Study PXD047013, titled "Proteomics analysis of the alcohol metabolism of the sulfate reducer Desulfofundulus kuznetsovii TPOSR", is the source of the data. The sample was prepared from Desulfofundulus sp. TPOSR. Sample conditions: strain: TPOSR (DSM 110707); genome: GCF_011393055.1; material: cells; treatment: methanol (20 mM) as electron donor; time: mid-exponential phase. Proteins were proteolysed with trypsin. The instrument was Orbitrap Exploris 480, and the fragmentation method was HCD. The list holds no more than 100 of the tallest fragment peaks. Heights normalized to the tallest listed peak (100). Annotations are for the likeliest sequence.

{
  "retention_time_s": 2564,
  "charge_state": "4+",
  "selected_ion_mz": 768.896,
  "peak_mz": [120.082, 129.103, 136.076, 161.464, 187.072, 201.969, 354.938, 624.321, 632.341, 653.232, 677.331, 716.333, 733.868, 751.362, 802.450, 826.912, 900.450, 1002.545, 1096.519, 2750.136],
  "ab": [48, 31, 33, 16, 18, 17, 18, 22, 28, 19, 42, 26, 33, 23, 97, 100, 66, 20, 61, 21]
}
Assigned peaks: y6 (632.341) | y8 (802.450) | y10 (1002.545) | b11^2 (677.331) | b12^2 (733.868) | b14^2 (826.912) | b15^2 (900.450) | y1-H2O (129.103) | AD internal (187.072) | F immonium (120.082) | Y immonium (136.076)
Leading candidate: SHVYQRPEVQEIADFVGDSLGLSQQAAK
How sure: 90%
Modified residues: none; Molecular formula: C134H210N38O45; Theoretical neutral mass: 3071.5312 Da; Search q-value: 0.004; Source protein: Quinolinate synthase (nadA, A0A1M6DZT5); Observed mass: 3071.555 Da